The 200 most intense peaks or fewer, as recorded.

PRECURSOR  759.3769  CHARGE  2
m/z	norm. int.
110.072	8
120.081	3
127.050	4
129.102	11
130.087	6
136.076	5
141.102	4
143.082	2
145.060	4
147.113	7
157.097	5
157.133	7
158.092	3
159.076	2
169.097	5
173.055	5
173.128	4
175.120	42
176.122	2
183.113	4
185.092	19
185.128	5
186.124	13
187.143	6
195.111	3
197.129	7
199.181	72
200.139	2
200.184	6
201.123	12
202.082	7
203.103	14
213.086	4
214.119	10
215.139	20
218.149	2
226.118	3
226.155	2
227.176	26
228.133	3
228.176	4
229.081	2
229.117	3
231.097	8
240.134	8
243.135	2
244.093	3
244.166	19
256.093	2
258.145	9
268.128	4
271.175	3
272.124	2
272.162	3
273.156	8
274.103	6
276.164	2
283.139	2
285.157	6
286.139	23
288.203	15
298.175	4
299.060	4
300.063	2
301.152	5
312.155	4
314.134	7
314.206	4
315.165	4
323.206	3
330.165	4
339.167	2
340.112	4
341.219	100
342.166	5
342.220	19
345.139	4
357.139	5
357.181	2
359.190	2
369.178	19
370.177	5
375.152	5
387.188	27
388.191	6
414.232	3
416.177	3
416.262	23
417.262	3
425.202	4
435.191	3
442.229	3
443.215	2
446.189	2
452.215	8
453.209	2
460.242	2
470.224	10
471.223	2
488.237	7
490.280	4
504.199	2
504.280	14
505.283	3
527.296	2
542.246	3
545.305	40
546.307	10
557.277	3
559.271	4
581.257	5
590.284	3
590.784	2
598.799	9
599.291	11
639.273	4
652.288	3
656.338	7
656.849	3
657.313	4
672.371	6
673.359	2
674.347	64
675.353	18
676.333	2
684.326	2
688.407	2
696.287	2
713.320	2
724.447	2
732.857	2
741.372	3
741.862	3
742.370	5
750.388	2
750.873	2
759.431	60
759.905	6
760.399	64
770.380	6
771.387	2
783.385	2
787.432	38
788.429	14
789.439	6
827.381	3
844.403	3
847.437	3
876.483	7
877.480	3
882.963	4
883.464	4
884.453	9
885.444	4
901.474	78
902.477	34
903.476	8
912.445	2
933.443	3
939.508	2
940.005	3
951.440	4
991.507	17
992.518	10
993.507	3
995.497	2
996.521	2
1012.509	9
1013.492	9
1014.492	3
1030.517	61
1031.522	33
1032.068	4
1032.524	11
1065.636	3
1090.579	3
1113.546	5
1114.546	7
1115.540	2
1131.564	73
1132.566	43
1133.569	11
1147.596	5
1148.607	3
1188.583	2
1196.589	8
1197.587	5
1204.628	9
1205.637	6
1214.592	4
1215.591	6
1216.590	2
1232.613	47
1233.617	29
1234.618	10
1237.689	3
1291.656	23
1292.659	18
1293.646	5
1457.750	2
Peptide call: GDITTENLEEQLR, 0.99
Chemical formula: C62H104N18O26; Calculated monoisotopic mass: 1516.7369 Da; Intensity explained: 53%; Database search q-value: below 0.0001; Protein: Acyl-CoA synthetase (Long-chain-fatty-acid--CoA ligase) (FRAAL3400, Q0RKB4); Location: 461-473; Order taken from the database: G1-D2
Explained peaks: y7 (901.47), y9 (1131.56), y5 (674.35), y8 (1030.52), y10 (1232.61), y9 iso1 (1132.57), y1 (175.12), y4 (545.31), y6 (787.43), y7 iso1 (902.48), y8 iso1 (1031.52), y10 iso1 (1233.62), b4 (387.19), b3 (286.14), y3 (416.26), int IT (215.14), int TT-H2O (185.09), b4-H2O (369.18), y5 iso1 (675.35), y2 (288.20), y6 iso1 (788.43), int TT (203.10), int DI-CO (201.12), y9 iso2 (1133.57), y8 iso2 (1032.52), b5-H2O (470.22), y10 iso2 (1234.62), y4 iso1 (546.31), y8-H2O (1012.51), y7-NH3 (884.45), y8-NH3 (1013.49), a3 (258.15), y7 iso2 (903.48), int TE (231.10), int IT-H2O (197.13), y9-NH3 (1114.55), y5-H2O (656.34), b5 (488.24), y10-NH3 (1215.59), int IT-CO (187.14), b4 iso1 (388.19), y6 iso2 (789.44), b2 (173.06), b4-H2O iso1 (370.18), y9-H2O (1113.55), y10-H2O (1214.59), int DIT (330.17), int DIT-H2O (312.16), int TE-H2O (213.09), b3-H2O (268.13), a2 (145.06), int TEN (345.14), b8 (844.40), y3 iso1 (417.26), b8-NH3 (827.38), y9-H2O(2+) (557.28), y8-NH3 iso1 (1014.49), int EN (244.09), int NL (228.13), y2-NH3 (271.18), int DI (229.12), y1-NH3 (158.09), int TTEN (446.19), y10-NH3 iso1 (1216.59), int NL-CO (200.14), y11(2+) (673.36), y9-NH3 iso1 (1115.54), y4-H2O (527.30), b5-H2O iso1 (471.22), a4 (359.19), int LE (243.14), a5 (460.24), y1 iso1 (176.12)
Likely interfering peptide: ILSGGVDSTALYPPK/2 at m/z 759.41, with y1 (147.11), b2 (227.18), y2 (244.17), b3 (314.21), y3 (341.22), y4 (504.28), y6 (688.41), y8 (876.48), y9 (991.51), y10 (1090.58), y11 (1147.60), y12 (1204.63), y13 (1291.66)

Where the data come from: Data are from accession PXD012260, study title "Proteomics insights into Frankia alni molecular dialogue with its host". This one is from Frankia alni ACN14a. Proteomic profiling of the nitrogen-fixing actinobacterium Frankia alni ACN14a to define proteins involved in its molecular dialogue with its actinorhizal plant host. Experimental condition: strain: ACN14a. Proteolytic enzyme: trypsin. Instrument of acquisition: Q Exactive.